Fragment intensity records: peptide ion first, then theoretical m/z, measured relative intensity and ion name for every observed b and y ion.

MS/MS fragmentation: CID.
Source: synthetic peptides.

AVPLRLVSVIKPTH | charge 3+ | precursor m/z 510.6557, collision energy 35
171.113	59 b2;
354.177	29 y3;
482.272	59 y4;
595.356	59 y5;
680.427	1000 y12^2+;
781.457	29 y7

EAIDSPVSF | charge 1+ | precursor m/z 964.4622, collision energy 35
314.171	10 b3;
352.187	10 y3;
429.198	30 b4;
449.239	1000 y4;
516.230	120 b5;
536.271	220 y5;
613.283	30 b6;
651.298	140 y6;
712.351	450 b7;
764.383	140 y7;
799.383	740 b8

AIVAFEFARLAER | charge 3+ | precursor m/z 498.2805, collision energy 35
185.128	109 b2;
284.197	54 b3;
355.234	33 b4;
431.748	22 y7^2+;
488.283	22 y4;
559.821	33 b10^2+;
569.804	163 y9^2+;
605.322	326 y10^2+;
631.345	54 b6;
654.857	1000 y11^2+

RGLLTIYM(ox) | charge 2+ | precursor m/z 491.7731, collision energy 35
166.053	380 y1;
327.214	30 b3;
329.117	980 y2;
409.250	70 b7^2+;
440.298	190 b4;
442.201	180 y3;
541.346	230 b5;
543.248	150 y4;
654.430	1000 b6;
656.332	30 y5;
817.493	650 b7

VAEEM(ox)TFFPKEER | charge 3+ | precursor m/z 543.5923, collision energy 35
171.113	40 b2;
300.155	20 b3;
304.162	30 y2;
329.680	30 y5^2+;
403.214	60 y6^2+;
476.748	20 y7^2+;
527.272	40 y8^2+;
600.790	40 y9^2+;
658.352	10 y5;
663.308	20 b11^2+;
665.311	150 y10^2+;
729.832	1000 y11^2+;
765.351	370 y12^2+;
824.349	20 b7

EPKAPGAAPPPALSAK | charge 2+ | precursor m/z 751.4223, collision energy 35
390.734	77 y8^2+;
426.235	115 b4;
538.809	77 y12^2+;
574.327	77 y13^2+;
638.375	539 y14^2+;
686.901	692 y15^2+;
722.383	77 b8;
780.461	461 y8;
851.499	154 y9;
1076.610	1000 y12;
1147.647	115 y13

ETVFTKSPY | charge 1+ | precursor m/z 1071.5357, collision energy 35
330.166	20 b3;
366.166	20 y3;
477.234	30 b4;
494.261	50 y4;
578.282	110 b5;
595.309	40 y5;
706.377	180 b6;
742.377	50 y6;
793.409	1000 b7;
841.445	10 y7;
890.462	70 b8;
942.493	20 y8

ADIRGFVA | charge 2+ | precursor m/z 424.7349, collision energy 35
187.071	30 b2;
189.123	110 y2;
300.155	10 b3;
330.677	90 b6^2+;
331.703	90 y6^2+;
336.192	60 y3;
380.211	1000 b7^2+;
389.216	60 y7^2+;
393.213	50 y4;
456.257	60 b4;
513.278	20 b5;
549.314	50 y5;
660.346	210 b6;
662.398	90 y6;
759.415	450 b7;
777.425	10 y7

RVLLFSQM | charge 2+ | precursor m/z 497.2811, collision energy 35
150.058	110 y1;
256.177	30 b2;
278.117	90 y2;
315.210	60 b5^2+;
358.726	130 b6^2+;
365.149	560 y3;
369.261	160 b3;
422.756	150 b7^2+;
482.345	510 b4;
512.217	250 y4;
625.301	120 y5;
629.413	1000 b5;
716.445	240 b6;
738.385	30 y6;
844.504	580 b7

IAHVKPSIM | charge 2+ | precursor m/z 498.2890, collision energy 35
150.058	20 y1;
185.128	10 b2;
263.142	20 y2;
322.187	110 b3;
350.174	10 y3;
367.221	10 b7^2+;
406.228	1000 y7^2+;
421.256	70 b4;
423.763	140 b8^2+;
441.747	170 y8^2+;
447.227	60 y4;
549.351	20 b5;
575.322	90 y5;
674.391	140 y6;
733.436	20 b7;
811.449	40 y7;
846.520	70 b8

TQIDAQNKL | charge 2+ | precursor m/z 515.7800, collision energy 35
230.114	520 b2;
260.197	30 y2;
343.198	160 b3;
344.685	20 y6^2+;
374.240	70 y3;
401.227	10 y7^2+;
450.233	180 b8^2+;
458.225	80 b4;
465.256	30 y8^2+;
502.298	50 y4;
529.262	60 b5;
573.336	130 y5;
657.320	80 b6;
688.362	490 y6;
771.363	90 b7;
801.446	1000 y7;
899.458	30 b8